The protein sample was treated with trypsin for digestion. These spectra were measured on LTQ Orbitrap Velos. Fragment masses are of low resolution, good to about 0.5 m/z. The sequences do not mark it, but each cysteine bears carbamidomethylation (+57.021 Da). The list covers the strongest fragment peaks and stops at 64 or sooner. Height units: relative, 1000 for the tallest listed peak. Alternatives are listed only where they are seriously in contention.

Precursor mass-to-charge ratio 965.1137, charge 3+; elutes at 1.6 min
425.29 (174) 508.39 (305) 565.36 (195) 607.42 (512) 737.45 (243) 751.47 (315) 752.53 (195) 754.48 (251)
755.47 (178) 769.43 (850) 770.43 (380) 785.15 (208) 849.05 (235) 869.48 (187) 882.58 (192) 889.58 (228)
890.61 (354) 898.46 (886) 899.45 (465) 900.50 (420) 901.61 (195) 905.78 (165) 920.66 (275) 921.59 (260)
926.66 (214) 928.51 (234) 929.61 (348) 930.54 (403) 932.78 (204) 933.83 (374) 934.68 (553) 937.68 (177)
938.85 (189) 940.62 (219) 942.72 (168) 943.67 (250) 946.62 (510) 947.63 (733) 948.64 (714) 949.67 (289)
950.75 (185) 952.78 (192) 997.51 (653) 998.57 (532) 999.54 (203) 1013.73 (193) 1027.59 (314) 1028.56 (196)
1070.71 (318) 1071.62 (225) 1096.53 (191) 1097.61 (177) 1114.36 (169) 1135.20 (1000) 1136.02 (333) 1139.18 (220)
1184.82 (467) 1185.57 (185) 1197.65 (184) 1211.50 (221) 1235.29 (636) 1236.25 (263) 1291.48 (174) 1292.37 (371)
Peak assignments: {"b4": 425.29, "b5-H2O": 508.39, "y4": 565.36, "b6-H2O": 607.42, "b7": 754.48, "y6": 769.43, "y6 iso1": 770.43, "y13++": 785.15, "y14++": 849.05, "b8": 869.48, "b17-H2O++": 890.61, "y7": 898.46, "y15++": 905.78, "b9": 926.66, "y16++": 933.83, "y8": 997.51, "b10": 1027.59, "b10 iso1": 1028.56, "y19++": 1070.71, "y9": 1096.53, "y20++": 1135.20, "y21++": 1184.82, "b12": 1197.65, "y10": 1211.50, "y22++": 1235.29}
Best match: [+26.0157]-EGVITVEDGTGLQDELDVVEGM[+15.9949]QFDR (85%)
PTMs: an acetaldehyde adduct on the N-terminus and oxidation on M22
Theoretical neutral mass: 2892.3335 Da
Precursor mass error: -4.9 ppm
Share of listed intensity explained: 45%